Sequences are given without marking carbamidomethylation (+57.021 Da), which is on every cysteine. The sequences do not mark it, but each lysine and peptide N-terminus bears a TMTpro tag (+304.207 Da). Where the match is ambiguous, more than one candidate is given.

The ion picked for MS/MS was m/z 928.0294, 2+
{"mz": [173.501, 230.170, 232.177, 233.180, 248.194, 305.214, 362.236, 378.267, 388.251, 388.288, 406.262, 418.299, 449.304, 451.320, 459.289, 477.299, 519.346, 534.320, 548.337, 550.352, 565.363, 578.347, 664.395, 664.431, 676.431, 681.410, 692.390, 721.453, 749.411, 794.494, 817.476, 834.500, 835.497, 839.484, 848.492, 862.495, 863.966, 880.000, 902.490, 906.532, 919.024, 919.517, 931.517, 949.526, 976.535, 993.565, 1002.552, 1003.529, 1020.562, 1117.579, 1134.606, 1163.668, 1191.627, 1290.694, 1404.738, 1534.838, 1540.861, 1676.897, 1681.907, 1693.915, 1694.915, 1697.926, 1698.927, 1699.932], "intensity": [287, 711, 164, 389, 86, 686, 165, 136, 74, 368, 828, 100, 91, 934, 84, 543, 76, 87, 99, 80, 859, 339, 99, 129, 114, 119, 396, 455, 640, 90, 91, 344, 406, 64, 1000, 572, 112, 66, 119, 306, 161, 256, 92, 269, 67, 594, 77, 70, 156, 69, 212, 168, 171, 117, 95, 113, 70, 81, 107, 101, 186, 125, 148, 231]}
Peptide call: TATNGISANGVNK (confidence 0.99)
Bonds covered: 12 of 12
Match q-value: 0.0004
From protein: Elongation of very long chain fatty acids protein 4 (Elovl4, A6I1R8)
Protein positions: 281-293
Species: Rattus norvegicus
Precursor neutral mass: 1854.044 Da
Interpreted peaks:
m/z 451.320: y1 +K
m/z 565.363: y2 +N
m/z 664.431: y3 +V
m/z 721.453: y4 +G
m/z 835.497: y5 +N
m/z 906.532: y6 +A
m/z 993.565: y7 +S
m/z 1163.668: y9 +GI
m/z 406.262: b1 +T
m/z 477.299: b2 +A
m/z 578.347: b3 +T
m/z 692.390: b4 +N
m/z 749.411: b5 +G
m/z 862.495: b6 +I
m/z 949.526: b7 +S
m/z 1020.562: b8 +A
m/z 1134.606: b9 +N
m/z 1191.627: b10 +G
m/z 1290.694: b11 +V
m/z 1404.738: b12 +N
m/z 548.337: y2-NH3
m/z 976.535: y7-NH3
m/z 459.289: b2-H2O
m/z 931.517: b7-H2O
m/z 1002.552: b8-H2O
m/z 1003.529: b8-NH3
m/z 1117.579: b9-NH3
m/z 378.267: a1
m/z 449.304: a2
m/z 550.352: a3
m/z 664.395: a4
m/z 834.500: a6
m/z 919.024: parent-H2O 2+
m/z 919.517: parent-NH3 2+
m/z 305.214: cleaved tag

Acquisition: This one is from Rattus norvegicus. The sample: material: whole brain. The protease used was trypsin. Run on Orbitrap Fusion, fragmented with HCD.